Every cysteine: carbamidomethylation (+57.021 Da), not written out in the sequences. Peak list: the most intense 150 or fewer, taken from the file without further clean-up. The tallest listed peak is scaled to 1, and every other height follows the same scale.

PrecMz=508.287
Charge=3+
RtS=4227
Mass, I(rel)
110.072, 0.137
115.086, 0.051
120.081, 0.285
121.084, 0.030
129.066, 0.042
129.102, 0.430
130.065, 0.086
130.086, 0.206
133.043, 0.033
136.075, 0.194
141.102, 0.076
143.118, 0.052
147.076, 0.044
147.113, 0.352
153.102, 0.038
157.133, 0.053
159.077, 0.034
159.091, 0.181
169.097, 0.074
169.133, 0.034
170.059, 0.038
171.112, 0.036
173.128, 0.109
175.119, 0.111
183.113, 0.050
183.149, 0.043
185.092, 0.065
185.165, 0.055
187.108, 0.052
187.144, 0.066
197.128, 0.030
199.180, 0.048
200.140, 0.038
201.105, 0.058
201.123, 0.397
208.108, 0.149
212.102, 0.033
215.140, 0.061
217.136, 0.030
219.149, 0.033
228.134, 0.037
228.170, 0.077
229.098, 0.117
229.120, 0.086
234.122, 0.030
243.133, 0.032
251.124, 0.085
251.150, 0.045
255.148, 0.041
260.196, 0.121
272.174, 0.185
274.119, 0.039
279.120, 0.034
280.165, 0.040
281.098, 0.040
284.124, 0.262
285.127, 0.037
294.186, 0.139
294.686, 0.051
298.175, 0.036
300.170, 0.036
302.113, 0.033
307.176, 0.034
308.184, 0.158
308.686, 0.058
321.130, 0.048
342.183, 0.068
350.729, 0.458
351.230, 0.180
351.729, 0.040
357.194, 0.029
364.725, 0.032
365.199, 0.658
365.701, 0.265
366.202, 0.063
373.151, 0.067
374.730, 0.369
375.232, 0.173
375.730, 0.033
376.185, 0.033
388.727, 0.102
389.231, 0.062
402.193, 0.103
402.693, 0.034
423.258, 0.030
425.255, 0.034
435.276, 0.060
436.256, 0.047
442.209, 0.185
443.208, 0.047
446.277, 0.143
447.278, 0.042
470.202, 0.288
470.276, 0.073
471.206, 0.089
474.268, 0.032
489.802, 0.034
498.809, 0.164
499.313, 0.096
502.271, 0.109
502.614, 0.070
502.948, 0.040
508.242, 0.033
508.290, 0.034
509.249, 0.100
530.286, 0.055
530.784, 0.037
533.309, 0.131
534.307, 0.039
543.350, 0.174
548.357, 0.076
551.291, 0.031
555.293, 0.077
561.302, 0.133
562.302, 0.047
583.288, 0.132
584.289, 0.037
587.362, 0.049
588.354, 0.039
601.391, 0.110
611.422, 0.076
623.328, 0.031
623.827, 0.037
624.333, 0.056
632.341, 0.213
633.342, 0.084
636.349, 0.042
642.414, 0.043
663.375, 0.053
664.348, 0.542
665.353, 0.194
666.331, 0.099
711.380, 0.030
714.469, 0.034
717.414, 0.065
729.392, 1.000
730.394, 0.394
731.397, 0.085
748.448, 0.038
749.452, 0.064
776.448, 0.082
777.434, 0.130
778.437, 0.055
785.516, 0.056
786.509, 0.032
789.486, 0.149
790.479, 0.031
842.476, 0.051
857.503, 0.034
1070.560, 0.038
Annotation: 729.392 y6, 365.199 y6^2+, 664.348 b6-NH3, 129.102 y1-H2O, 730.394 y6 13C, 147.113 y1, 470.202 internal-PADW, 365.701 y6^2+ 13C, 284.124 internal-PAD, 632.341 y5, 130.086 y1-NH3, 665.353 b6-NH3 13C, 159.091 W immonium, 208.108 b2-H2O, 446.277 y3, 561.302 y4, 583.288 internal-PADWI, 533.309 b5-NH3, 777.434 b7-NH3, 260.196 y2, 388.727 b7-H2O^2+, 471.206 internal-PADW 13C, 731.397 y6 13C2, 633.342 y5 13C, 776.448 b7-H2O, 470.276 internal-KPML, 502.614 prec-NH3^3+, 342.183 internal-PML, 373.151 internal-ADW, 366.202 y6^2+ 13C2, 389.231 b7-H2O^2+ 13C, 624.333 b11-H2O^2+ 13C2, 778.437 b7-NH3 13C, 530.286 b10-H2O^2+, 842.476 y7, 562.302 y4 13C, 436.256 b4-NH3, 447.278 y3 13C, 502.948 prec-NH3^3+ 13C, 1070.560 y9, 285.127 internal-PAD 13C, 623.827 b11-H2O^2+ 13C, 530.784 b10-H2O^2+ 13C, 584.289 internal-PADWI 13C, 307.176 b3-H2O, 623.328 b11-H2O^2+, 711.380 y6-H2O, 357.194 internal-KPM
Possible peptides:
* QPVKPMLPADWIK, almost certain
Mods: none
Formula: C72H115N17O17S
Calculated monoisotopic mass: 1521.8378 Da
Explained intensity: 49%
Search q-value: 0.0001
Neutral mass: 1521.839 Da
Stretches of unproven order: Q1-K4, P5-M6

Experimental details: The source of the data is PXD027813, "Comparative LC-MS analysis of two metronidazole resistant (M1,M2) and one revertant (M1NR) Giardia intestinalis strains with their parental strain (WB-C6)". Species: Giardia lamblia ATCC 50803. Experimental condition: material: trophozoite cells; medium: TYI-S-33; strain: WB-C6; genotype: parental, metronidazole sensitive. Digest: trypsin. Fragmentation: HCD; instrument: Q Exactive Plus.